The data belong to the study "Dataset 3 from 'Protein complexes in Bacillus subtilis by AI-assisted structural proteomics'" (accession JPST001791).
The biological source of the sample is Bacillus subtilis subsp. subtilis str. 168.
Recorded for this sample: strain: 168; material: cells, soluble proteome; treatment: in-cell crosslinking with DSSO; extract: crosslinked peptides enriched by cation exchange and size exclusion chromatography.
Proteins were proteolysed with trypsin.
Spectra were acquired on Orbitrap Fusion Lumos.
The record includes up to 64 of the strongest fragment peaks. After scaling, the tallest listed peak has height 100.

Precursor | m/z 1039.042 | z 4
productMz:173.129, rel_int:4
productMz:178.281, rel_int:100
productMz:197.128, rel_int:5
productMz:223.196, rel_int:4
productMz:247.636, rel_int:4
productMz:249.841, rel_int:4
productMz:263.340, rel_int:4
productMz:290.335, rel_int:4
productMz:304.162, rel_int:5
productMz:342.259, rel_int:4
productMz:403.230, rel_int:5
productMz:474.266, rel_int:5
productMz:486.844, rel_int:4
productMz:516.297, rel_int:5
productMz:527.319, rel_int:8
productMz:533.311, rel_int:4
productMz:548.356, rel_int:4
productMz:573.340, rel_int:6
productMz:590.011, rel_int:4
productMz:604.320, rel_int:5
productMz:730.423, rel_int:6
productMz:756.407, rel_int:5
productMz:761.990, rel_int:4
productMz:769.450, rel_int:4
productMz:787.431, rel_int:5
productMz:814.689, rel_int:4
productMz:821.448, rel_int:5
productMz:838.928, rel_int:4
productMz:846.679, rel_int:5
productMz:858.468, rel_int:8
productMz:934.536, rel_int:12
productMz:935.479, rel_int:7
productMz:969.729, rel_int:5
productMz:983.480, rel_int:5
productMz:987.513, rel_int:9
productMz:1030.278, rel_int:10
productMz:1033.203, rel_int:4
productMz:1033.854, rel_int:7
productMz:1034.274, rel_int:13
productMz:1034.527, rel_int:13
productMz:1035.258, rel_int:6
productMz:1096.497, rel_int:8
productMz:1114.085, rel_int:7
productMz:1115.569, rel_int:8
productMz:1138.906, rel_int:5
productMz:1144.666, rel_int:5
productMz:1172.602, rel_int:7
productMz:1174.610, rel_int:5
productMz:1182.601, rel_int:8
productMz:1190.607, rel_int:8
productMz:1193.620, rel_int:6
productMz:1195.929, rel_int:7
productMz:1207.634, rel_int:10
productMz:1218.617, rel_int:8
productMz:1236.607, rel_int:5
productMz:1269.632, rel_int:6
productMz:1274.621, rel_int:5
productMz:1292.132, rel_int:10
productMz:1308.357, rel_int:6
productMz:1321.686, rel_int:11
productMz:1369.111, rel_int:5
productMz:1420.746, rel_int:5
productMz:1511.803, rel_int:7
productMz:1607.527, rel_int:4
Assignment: IAHIISADLPIVSQIM(ox)PGEHVQFEPVSLQEAEALAVER, probability 90%
Mods: oxidation on M16
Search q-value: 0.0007
Taxon: Bacillus subtilis
Measured neutral mass: 4152.139 Da
Explained peaks:
productMz:173.129, rel_int:4, assignment:?
productMz:178.281, rel_int:100, assignment:?
productMz:197.128, rel_int:5, assignment:?
productMz:223.196, rel_int:4, assignment:?
productMz:247.636, rel_int:4, assignment:?
productMz:249.841, rel_int:4, assignment:?
productMz:263.340, rel_int:4, assignment:?
productMz:290.335, rel_int:4, assignment:?
productMz:304.162, rel_int:5, assignment:y2
productMz:342.259, rel_int:4, assignment:?
productMz:403.230, rel_int:5, assignment:y3
productMz:474.266, rel_int:5, assignment:y4
productMz:486.844, rel_int:4, assignment:?
productMz:516.297, rel_int:5, assignment:b10^2
productMz:527.319, rel_int:8, assignment:?
productMz:533.311, rel_int:4, assignment:?
productMz:548.356, rel_int:4, assignment:b5
productMz:573.340, rel_int:6, assignment:?
productMz:590.011, rel_int:4, assignment:?
productMz:604.320, rel_int:5, assignment:?
productMz:730.423, rel_int:6, assignment:?
productMz:756.407, rel_int:5, assignment:y14^2
productMz:761.990, rel_int:4, assignment:?
productMz:769.450, rel_int:4, assignment:?
productMz:787.431, rel_int:5, assignment:y7
productMz:814.689, rel_int:4, assignment:?
productMz:821.448, rel_int:5, assignment:b8
productMz:838.928, rel_int:4, assignment:?
productMz:846.679, rel_int:5, assignment:?
productMz:858.468, rel_int:8, assignment:y8
productMz:934.536, rel_int:12, assignment:b9
productMz:935.479, rel_int:7, assignment:?
productMz:969.729, rel_int:5, assignment:?
productMz:983.480, rel_int:5, assignment:?
productMz:987.513, rel_int:9, assignment:y9
productMz:1030.278, rel_int:10, assignment:?
productMz:1033.203, rel_int:4, assignment:?
productMz:1033.854, rel_int:7, assignment:?
productMz:1034.274, rel_int:13, assignment:?
productMz:1034.527, rel_int:13, assignment:?
productMz:1035.258, rel_int:6, assignment:?
productMz:1096.497, rel_int:8, assignment:?
productMz:1114.085, rel_int:7, assignment:?
productMz:1115.569, rel_int:8, assignment:y10
productMz:1138.906, rel_int:5, assignment:?
productMz:1144.666, rel_int:5, assignment:b11
productMz:1172.602, rel_int:7, assignment:?
productMz:1174.610, rel_int:5, assignment:?
productMz:1182.601, rel_int:8, assignment:?
productMz:1190.607, rel_int:8, assignment:?
productMz:1193.620, rel_int:6, assignment:?
productMz:1195.929, rel_int:7, assignment:?
productMz:1207.634, rel_int:10, assignment:?
productMz:1218.617, rel_int:8, assignment:?
productMz:1236.607, rel_int:5, assignment:?
productMz:1269.632, rel_int:6, assignment:?
productMz:1274.621, rel_int:5, assignment:?
productMz:1292.132, rel_int:10, assignment:?
productMz:1308.357, rel_int:6, assignment:?
productMz:1321.686, rel_int:11, assignment:b24^2
productMz:1369.111, rel_int:5, assignment:?
productMz:1420.746, rel_int:5, assignment:?
productMz:1511.803, rel_int:7, assignment:y14
productMz:1607.527, rel_int:4, assignment:?